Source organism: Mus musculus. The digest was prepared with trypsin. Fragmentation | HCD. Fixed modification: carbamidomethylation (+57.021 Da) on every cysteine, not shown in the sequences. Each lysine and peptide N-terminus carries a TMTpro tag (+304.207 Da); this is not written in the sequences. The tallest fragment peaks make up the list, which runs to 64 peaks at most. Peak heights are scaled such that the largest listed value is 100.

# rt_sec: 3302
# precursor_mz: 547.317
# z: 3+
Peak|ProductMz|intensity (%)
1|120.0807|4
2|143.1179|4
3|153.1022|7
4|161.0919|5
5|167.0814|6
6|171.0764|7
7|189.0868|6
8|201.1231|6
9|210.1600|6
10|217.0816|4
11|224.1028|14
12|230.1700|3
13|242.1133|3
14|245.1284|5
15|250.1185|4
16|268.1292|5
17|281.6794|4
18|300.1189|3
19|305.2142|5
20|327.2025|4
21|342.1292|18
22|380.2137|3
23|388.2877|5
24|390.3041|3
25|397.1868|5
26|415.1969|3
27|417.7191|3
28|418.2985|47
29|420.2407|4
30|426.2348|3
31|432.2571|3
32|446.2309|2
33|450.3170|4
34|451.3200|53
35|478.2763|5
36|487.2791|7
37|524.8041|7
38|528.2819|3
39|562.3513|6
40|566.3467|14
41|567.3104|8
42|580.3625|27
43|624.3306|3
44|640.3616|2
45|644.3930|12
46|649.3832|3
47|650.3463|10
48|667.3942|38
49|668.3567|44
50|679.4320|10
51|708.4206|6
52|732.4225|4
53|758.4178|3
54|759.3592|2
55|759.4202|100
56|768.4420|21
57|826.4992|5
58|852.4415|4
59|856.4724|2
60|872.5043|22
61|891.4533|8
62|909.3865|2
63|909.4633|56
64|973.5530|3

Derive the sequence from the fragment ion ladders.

Neutral mass 1638.929 Da (precursor m/z 547.317, 3+).

From a start of water plus a proton (19.018), the y ions read from the C-terminal end:
y1 451.3200: +432.3022 = K(+304.21)
y2 580.3625: +129.0425 = E
y3 667.3942: +87.0317 = S
y4 768.4420: +101.0478 = T
Subtract the last y ion from the whole peptide (MH+): 871.49 = a gap of unknown composition

b-ion ladder, read starting at the N-terminus, from a single proton (1.007):
b1 418.2985: +417.2912 = L/I with the terminal +304.21
b3 644.3930: +226.0945 = a gap consistent with E + P
b4 759.4202: +115.0272 = D
b5 872.5043: +113.0841 = L/I
b6 973.5530: +101.0487 = T
Final b -> MH+ less water: 648.37 = a gap of unknown composition

From these steps alone: L<gap 226.0945>DLTSEK. Each L may be isoleucine.

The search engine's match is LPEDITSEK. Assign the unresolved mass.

226.0945 Da is PE, whose residues add up to 226.095.
Total: 1638.933 Da calculated, 1638.929 Da from the precursor.

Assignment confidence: near certain, 99%
Fragment ions: 161.0919: int TS-CO; 171.0764: int TS-H2O; 189.0868: int TS; 217.0816: int SE; 281.6794: y2-H2O++; 305.2142: intact tag; 342.1292: int PED; 390.3041: a1; 418.2985: b1; 432.2571: y5-H2O++; 451.3200: y1; 562.3513: y2-H2O; 580.3625: y2; 644.3930: b3; 649.3832: y3-H2O; 667.3942: y3; 759.4202: b4; 768.4420: y4; 872.5043: b5; 973.5530: b6